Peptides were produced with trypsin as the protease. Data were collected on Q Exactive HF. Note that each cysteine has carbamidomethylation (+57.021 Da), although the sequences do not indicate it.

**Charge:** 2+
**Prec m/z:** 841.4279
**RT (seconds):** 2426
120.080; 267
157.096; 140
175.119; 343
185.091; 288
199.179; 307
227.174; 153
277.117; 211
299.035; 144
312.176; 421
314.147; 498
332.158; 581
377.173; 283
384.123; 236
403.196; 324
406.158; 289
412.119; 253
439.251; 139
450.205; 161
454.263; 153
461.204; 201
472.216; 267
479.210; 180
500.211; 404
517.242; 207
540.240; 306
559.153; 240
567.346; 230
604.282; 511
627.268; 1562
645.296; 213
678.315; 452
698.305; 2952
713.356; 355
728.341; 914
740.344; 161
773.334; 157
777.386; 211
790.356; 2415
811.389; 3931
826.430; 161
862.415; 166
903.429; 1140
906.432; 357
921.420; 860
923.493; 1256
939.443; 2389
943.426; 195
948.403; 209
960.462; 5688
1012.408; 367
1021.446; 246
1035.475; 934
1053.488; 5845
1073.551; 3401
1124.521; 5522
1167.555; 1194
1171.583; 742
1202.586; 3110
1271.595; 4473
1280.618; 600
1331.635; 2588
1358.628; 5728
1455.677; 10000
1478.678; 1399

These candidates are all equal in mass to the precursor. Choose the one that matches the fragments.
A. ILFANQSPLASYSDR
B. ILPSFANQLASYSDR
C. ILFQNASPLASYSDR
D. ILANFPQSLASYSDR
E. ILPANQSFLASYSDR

Which one? B, ILPSFANQLASYSDR.

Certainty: 0.99
Marked peaks: y1 +R 175.119, y3 +SD 377.173, y4 +Y 540.240, y5 +S 627.268, y6 +A 698.305, y7 +L 811.389, y8 +Q 939.443, y9 +N 1053.488, y10 +A 1124.521, y11 +F 1271.595, y12 +S 1358.628, y13 +P 1455.677, y13²⁺ 728.341, b2 +IL 227.174, y9-H2O 1035.475, a2 199.179, internal PS-CO 157.096, internal PS 185.091, internal PSF-H2O 314.147, internal PSF 332.158, internal PSFA 403.196, internal PSFANQ 645.296, immonium F 120.080